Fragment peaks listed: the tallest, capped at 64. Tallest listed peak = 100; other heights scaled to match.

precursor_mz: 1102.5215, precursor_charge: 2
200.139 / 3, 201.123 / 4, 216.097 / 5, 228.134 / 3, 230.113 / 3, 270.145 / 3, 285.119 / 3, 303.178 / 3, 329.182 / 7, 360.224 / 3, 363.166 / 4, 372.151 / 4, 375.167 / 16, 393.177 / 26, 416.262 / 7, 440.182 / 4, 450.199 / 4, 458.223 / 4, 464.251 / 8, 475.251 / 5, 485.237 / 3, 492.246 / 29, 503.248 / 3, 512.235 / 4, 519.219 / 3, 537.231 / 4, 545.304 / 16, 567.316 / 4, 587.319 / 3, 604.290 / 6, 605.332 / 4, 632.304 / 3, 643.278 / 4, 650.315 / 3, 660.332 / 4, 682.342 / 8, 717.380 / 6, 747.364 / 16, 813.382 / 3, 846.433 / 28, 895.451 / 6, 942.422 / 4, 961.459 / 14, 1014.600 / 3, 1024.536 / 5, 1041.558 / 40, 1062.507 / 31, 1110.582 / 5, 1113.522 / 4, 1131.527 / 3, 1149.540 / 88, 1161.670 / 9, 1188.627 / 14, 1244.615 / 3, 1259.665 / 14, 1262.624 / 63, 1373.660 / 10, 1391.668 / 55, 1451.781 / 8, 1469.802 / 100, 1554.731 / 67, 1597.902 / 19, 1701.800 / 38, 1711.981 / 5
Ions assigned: y2 at 303.178; y3 at 416.262; y4 at 545.304; y5 at 660.332; y6 at 747.364; y7 at 846.433; y8 at 961.459; y9 at 1062.507; y10 at 1149.540; y11 at 1262.624; y12 at 1391.668; y13 at 1554.731; y14 at 1701.800; b2 at 201.123; b5 at 503.248; b6 at 650.315; b7 at 813.382; b8 at 942.422; y10-H2O at 1131.527; y11-H2O at 1244.615; y12-H2O at 1373.660; b3-H2O at 270.145; b5-H2O at 485.237; b6-H2O at 632.304; a5 at 475.251; internal-SQ at 216.097; internal-SQF at 363.166; internal-FYE at 440.182; internal-SSQF at 450.199
Rank 1: LSSSQFYELSTDVSDELQR - 0.99
Molecular formula: C94H146N24O37
Theoretical neutral mass: 2203.0281 Da
Intensity explained: 56%
Bond coverage: 14 of 18
Source protein: Protein SPA2 (SPA2, P23201)

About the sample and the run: Origin (species): Saccharomyces cerevisiae. Recorded for this sample: material: affinity pull-down eluate. The enzyme used for digestion was trypsin. The measurements were made on Orbitrap Fusion Lumos. Processing: isotope clusters collapsed and converted to charge 1; other peaks left as measured.